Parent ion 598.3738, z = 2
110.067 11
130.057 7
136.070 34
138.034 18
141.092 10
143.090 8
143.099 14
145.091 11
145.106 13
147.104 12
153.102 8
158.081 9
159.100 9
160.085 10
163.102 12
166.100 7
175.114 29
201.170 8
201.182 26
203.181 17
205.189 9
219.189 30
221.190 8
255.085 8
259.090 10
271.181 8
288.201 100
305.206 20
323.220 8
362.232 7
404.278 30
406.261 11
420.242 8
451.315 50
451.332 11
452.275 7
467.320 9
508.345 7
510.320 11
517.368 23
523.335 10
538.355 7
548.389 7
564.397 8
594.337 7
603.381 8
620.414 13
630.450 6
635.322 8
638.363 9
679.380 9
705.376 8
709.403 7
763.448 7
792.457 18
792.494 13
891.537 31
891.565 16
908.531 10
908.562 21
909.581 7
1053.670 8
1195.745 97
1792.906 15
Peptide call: (+304.21)-VLIYDLR
Probability: 98%
Alternatives: none close
Theoretical neutral mass: 1194.7279 Da | Precursor error: +4.3 ppm | Backbone bonds with an ion: 4 of 6 | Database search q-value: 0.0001 | Observed mass: 1194.733 Da | Residues the ladder does not order: Y4-D5, L6-R7
Matched peaks: 271.18 -> y2-NH3+, 288.20 -> y2+, 404.28 -> b1+, 517.37 -> b2+, 630.45 -> b3+, 679.38 -> y5+, 792.46 -> y6+, 908.53 -> b5+

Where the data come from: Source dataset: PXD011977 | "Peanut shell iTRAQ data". The sample originates from Arachis hypogaea. Recorded for this sample: run type: fraction series; material: shell; extract: high-pH reversed-phase peptide fraction; itraq channels: mixed treatment conditions. The protein sample was treated with trypsin for digestion. The instrument in this experiment was TripleTOF 5600.